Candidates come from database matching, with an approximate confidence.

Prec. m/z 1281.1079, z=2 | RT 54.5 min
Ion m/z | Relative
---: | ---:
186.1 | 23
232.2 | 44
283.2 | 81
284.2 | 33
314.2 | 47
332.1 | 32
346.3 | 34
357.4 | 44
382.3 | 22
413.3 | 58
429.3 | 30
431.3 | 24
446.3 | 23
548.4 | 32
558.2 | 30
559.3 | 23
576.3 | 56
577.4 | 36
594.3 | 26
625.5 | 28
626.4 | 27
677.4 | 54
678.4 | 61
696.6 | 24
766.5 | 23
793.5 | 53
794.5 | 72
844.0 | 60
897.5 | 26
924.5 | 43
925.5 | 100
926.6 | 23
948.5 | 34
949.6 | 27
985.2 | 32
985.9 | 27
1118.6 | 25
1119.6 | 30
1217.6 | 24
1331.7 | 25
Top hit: VTETYPANPNGSPNGITAVTTEN(deam)GR
Probability correct: 15%
Not ruled out: VTETYPANPNGSPN(deam)GITAVTTENGR (15%); VTETYPANPN(deam)GSPNGITAVTTENGR (10%)
Marked peaks (best match):
y2	232.2
b4-18	413.3
b4	431.3
b5-18	576.3
b5	594.3
y6	678.4
y11	1119.6

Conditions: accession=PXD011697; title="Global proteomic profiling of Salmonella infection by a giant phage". The sample comes from Salmonella phage SPN3US. Sample details: material: cells; medium: M9CA medium with glucose. Cleavage enzyme: trypsin. Instrument of acquisition: Orbitrap Fusion Lumos. Expect fragment mass errors of up to 0.5 m/z.